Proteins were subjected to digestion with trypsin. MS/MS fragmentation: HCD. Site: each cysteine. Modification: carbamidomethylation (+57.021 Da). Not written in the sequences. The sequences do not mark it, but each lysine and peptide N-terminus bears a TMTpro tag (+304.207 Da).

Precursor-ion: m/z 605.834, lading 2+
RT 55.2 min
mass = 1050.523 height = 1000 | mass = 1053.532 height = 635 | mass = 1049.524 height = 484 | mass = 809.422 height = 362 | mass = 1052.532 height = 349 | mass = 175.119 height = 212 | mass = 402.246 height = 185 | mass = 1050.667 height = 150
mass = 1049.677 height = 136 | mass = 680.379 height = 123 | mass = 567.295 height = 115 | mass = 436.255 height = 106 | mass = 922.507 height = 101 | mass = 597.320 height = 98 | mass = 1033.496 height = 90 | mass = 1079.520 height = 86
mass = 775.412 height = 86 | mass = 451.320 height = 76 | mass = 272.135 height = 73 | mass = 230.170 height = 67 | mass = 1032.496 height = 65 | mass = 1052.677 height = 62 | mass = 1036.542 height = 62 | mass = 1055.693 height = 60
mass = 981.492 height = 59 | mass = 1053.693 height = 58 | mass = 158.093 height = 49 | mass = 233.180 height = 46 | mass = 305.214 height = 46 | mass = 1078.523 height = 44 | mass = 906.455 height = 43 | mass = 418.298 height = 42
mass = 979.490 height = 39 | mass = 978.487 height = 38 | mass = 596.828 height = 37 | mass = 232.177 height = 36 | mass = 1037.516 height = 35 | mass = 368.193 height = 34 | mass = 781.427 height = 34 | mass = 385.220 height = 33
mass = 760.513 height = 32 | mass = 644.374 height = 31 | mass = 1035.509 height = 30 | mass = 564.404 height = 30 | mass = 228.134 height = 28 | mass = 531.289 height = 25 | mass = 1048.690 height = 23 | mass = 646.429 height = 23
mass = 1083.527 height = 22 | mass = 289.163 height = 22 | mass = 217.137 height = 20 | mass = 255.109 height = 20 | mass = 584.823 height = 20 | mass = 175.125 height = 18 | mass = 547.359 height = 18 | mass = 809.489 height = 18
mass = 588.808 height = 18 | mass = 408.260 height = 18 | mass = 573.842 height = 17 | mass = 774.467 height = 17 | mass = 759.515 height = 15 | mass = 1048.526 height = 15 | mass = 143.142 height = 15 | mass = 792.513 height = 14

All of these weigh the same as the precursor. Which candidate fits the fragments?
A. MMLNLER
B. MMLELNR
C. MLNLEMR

Answer: B (MMLELNR). b and y ions that find a matching peak: 8 for A, 12 for B and 4 for C.

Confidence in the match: 0.99
Ion assignments:
- y1, 175.119
- y2, 289.163
- y3, 402.246
- y4, 531.289
- y5, 644.374
- y6, 775.412
- b1, 436.255
- b2, 567.295
- b3, 680.379
- b4, 809.422
- b5, 922.507
- b6, 1036.542
- y1-17, 158.093
- y2-17, 272.135
- y3-17, 385.220
- a1, 408.260
- a4, 781.427
- precursor-18(2+), 596.828
- precursor-17(2+), 597.320
- intact tag, 305.214